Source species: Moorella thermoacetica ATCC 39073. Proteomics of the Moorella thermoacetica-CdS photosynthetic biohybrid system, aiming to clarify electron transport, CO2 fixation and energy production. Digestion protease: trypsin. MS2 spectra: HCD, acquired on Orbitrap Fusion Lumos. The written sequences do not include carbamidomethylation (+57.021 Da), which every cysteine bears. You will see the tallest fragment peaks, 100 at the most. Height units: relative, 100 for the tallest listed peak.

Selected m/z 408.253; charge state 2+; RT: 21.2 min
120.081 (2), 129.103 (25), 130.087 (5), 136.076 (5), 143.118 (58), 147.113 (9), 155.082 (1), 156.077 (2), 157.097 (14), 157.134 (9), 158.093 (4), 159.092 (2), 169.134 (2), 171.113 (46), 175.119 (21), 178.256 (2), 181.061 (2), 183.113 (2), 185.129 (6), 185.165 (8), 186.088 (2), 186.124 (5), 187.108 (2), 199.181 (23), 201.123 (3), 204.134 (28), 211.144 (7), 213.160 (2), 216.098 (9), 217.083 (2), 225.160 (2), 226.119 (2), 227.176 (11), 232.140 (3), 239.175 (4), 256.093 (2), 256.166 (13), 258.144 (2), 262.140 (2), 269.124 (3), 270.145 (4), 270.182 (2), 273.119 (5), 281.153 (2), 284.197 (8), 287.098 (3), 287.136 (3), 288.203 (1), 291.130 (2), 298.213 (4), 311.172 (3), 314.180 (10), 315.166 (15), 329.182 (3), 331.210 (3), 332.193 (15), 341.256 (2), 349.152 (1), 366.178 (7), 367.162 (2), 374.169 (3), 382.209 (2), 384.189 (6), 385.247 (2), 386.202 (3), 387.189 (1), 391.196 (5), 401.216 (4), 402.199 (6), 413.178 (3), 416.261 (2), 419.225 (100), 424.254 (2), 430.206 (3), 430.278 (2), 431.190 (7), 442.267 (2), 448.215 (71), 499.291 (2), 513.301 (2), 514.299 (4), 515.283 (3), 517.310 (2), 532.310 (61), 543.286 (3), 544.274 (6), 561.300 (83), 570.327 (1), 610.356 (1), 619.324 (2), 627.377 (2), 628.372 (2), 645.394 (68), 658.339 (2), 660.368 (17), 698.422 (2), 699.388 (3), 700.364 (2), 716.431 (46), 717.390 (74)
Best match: VALISQGK (confident)
Chemical formula: C36H66N10O11; Calculated monoisotopic mass: 814.4913 Da; Matched intensity: 57%; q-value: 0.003; Order not shown by the fragments: none
What each peak is: 147.113 y1+; 204.134 y2+; 332.193 y3+; 419.225 y4+; 532.310 y5+; 645.394 y6+; 716.431 y7+; 171.113 b2+; 284.197 b3+; 129.103 y1-H2O+; 130.087 y1-NH3+; 186.124 y2-H2O+; 187.108 y2-NH3+; 315.166 y3-NH3+; 401.216 y4-H2O+; 402.199 y4-NH3+; 514.299 y5-H2O+; 515.283 y5-NH3+; 258.144 y5-NH3++; 627.377 y6-H2O+; 628.372 y6-NH3+; 698.422 y7-H2O+; 143.118 a2+; 157.134 int. AL-CO; 158.093 int. QG-CO; 183.113 int. IS-H2O; 185.129 int. AL; 186.088 int. QG; 199.181 int. LI-CO; 201.123 int. IS; 216.098 int. SQ; 227.176 int. LI; 273.119 int. SQG; 298.213 int. ALI; 311.172 int. ISQ-H2O; 329.182 int. ISQ; 385.247 int. ALIS; 386.202 int. ISQG; 442.267 int. LISQ